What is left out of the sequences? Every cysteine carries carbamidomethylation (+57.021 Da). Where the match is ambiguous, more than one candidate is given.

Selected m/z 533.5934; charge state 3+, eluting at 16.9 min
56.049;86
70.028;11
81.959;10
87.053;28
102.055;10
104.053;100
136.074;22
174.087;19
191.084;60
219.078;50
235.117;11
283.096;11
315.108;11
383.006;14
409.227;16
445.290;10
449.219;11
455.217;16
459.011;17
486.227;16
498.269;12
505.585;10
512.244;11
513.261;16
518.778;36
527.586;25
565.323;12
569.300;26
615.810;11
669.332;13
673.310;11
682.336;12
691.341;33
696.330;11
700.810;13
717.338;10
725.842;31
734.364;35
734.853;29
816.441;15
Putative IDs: {"MSNETGYPHHK(carb)VR": "long shot"}
Marked peaks: imm(M) at 104.053 | a2 at 191.084 | b2 at 219.078 | y8++ at 518.778 | y12++ at 734.364 | y12-NH3++ at 725.842 | y9++ at 569.300 | prec-H2O+++ at 527.586 | imm(Y) at 136.074 | y4-NH3 at 565.323 | y11-NH3++ at 682.336 | b3-H2O at 315.108 | y3 at 445.290 | imm(E) at 102.055

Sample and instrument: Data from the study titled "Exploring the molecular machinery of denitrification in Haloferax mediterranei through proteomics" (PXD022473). The biological material was derived from Haloferax mediterranei ATCC 33500. Experimental condition: strain: R-4 (ATCC 33500); material: membrane fraction (detergent micelles); genotype: wild type; treatment: anaerobic with 50 mM nitrate (denitrifying); time: 6 days anaerobic incubation; medium: 20% salt water with 0.5% yeast extract; extract: Triton X-100 solubilised membrane proteins; method: reversed-phase peptide LC, positive ESI QTOF, Auto MS/MS. The digestion used trypsin. Fragmentation | CID.